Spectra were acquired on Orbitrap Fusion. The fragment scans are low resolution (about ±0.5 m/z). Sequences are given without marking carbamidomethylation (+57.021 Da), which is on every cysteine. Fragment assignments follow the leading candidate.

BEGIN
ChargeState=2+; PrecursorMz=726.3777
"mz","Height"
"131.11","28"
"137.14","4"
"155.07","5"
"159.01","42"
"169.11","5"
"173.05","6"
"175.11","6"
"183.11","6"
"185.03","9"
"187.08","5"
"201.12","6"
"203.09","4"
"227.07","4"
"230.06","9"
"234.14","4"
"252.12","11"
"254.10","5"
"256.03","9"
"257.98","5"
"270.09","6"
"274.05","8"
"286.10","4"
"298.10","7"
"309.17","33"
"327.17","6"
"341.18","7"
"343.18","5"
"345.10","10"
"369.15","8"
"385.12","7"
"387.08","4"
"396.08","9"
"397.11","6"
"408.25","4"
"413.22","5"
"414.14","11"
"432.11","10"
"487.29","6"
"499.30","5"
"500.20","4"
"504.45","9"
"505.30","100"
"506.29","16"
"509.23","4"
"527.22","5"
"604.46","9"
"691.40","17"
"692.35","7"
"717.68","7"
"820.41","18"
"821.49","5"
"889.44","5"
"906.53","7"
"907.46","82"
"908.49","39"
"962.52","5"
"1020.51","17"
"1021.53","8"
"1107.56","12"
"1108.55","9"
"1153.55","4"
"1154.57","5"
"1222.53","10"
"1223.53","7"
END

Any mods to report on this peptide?
Yes. Modification list: a heavy SILAC label on K15.

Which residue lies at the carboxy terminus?
The residue is lysine (K).

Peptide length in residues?
Residues: 15.

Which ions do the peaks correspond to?
155.07  y1 +K[Label:13C(6)15N(2)]
252.12  y2 +P
309.17  y3 +G
408.25  y4 +V
505.30  y5 +P
604.46  y6 +V
691.40  y7 +S
820.41  y8 +E
907.46  y9 +S
1020.51  y10 +I
1107.56  y11 +S
1222.53  y12 +D
159.01  b2 +SA
230.06  b3 +A
345.10  b4 +D
432.11  b5 +S
137.14  y1-H2O
234.14  y2-H2O
487.29  y5-H2O
889.44  y9-H2O
327.17  b4-H2O
414.14  b5-H2O
527.22  b6-H2O
131.11  a2
506.29  y5 isotope
692.35  y7 isotope
821.49  y8 isotope
908.49  y9 isotope
1021.53  y10 isotope
1108.55  y11 isotope
1223.53  y12 isotope

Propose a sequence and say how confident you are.
SAADSISESVPVGPK[Label:13C(6)15N(2)], probability 99%

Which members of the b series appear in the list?
b2, b3, b4 and b5.